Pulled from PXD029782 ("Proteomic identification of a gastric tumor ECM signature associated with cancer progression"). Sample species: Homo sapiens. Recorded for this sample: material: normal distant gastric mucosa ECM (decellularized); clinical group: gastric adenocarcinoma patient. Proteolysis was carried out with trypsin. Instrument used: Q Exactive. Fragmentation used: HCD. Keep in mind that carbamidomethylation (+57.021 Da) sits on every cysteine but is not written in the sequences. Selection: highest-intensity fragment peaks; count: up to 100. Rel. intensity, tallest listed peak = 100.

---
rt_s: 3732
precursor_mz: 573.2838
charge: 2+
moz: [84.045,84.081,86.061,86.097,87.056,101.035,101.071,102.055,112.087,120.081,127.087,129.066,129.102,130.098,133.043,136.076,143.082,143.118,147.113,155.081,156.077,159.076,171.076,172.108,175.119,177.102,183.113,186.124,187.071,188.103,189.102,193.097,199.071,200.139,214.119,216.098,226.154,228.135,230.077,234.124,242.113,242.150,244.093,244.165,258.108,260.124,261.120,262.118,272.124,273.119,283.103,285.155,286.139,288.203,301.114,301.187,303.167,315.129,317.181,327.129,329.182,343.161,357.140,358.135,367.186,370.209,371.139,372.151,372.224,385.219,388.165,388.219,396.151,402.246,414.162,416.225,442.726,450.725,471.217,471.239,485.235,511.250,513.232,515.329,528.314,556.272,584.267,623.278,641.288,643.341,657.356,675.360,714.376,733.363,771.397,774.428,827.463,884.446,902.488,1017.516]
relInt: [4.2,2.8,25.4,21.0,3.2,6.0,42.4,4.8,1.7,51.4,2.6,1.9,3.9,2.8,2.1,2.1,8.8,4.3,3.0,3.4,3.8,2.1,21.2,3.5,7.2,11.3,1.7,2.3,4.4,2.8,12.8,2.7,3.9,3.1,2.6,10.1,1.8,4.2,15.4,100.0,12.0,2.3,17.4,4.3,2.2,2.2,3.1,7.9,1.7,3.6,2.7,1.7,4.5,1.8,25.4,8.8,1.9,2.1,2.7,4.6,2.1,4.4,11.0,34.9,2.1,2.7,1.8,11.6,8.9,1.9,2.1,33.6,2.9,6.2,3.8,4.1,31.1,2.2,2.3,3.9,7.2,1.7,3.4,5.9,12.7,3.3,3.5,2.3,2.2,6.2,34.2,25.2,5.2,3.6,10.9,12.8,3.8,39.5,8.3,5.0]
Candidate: QDQLFTEHK, probability 90%
Modifications: none
Theoretical neutral mass: 1144.5513 Da
Precursor error: +1.5 ppm
Matched intensity: 31%
Bonds covered: 6 of 8
Protein match: GATOR2 complex protein WDR24 (WDR24, Q96S15)
Location: 112-120
Precursor neutral mass: 1144.553 Da
Interpreted peaks: 84.05 imm(E-H2O), 84.08 imm(K-NH3), 86.10 imm(L/I), 101.07 a_1, 102.06 imm(E), 120.08 imm(F), 129.10 y_1-H2O, 147.11 y_1, 216.10 a_2, 244.09 b_2, 372.15 b_3, 442.73 y_7-H2O 2+, 485.24 b_4, 733.36 b_6, 774.43 y_6, 884.45 y_7-H2O, 902.49 y_7, 1017.52 y_8